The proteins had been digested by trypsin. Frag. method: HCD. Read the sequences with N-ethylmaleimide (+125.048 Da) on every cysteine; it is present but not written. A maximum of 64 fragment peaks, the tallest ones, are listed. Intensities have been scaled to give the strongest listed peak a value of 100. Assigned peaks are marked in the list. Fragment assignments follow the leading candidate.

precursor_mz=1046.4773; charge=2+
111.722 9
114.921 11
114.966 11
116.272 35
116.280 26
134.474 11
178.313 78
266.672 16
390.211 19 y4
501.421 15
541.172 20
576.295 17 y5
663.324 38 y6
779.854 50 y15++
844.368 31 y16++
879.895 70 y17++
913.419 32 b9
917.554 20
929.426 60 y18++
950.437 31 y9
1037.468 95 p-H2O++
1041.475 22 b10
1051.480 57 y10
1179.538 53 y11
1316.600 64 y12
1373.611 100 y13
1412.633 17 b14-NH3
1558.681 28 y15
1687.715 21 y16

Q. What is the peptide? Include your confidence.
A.
1. YAVAENAGHQTSAESWGTGR | firm, 99%

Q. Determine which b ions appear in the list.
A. b9 and b10.

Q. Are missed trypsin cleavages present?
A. No site was missed.

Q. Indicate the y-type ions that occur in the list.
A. y4, y5, y6, y9, y10, y11, y12, y13, y15, y16, y17 and y18.

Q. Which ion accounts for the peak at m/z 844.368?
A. The ion y16++ accounts for m/z 844.368: the last 16 residues (ENAGHQTSAESWGTGR), charge 2+.